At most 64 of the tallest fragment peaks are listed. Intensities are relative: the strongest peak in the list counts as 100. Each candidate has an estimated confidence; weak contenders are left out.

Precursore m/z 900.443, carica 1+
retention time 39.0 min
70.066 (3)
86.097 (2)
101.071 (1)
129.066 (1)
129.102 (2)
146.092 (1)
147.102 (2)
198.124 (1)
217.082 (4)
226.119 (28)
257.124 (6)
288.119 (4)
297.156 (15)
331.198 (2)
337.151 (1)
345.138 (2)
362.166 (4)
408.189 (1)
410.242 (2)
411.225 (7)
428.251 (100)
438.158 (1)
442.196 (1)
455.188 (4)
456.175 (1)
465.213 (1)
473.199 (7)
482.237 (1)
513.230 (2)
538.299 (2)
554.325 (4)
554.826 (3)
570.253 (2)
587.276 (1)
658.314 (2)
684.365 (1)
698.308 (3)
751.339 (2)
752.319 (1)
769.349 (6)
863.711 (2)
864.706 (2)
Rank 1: SEAGQPQAL (very high, 99%)
Mods: none | Chemical formula: C37H61N11O15 | Calculated mass: 899.4349 Da | Intensity explained: 86% | Bond coverage: 7 of 8 | From protein: Ribosomal RNA processing protein 1 homolog B (RRP1B, Q14684) | Protein positions: 614-622 | Observed mass: 899.436 Da | Stretches of unproven order: S1-E2
Fragment annotation: y4+ (428.251); int QP (226.119); int PQA (297.156); b5+ (473.199); y4-NH3+ (411.225); b8+ (769.349); int AGQ (257.124); b3+ (288.119); b2+ (217.082); b5-H2O+ (455.188); b7+ (698.308); P immonium (70.066); b8-H2O+ (751.339); b4+ (345.138); y3+ (331.198); L/I immonium (86.097); y4-H2O+ (410.242); b6+ (570.253); y7+ (684.365); int QP-CO (198.124); Q immonium (101.071); b5-NH3+ (456.175); int AG (129.066); b8-NH3+ (752.319)

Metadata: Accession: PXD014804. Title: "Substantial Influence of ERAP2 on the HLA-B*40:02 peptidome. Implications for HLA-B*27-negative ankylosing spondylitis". Source organism: Homo sapiens. The sample: strain: HMy2.C1R transfected with HLA-B*40:02; material: B lymphoblastoid cells; extract: HLA class I-bound peptides (W6/32 immunoaffinity, acid elution). Peptides analyzed as is, no protease digest. Fragmentation was carried out by HCD, with Q Exactive as the instrument.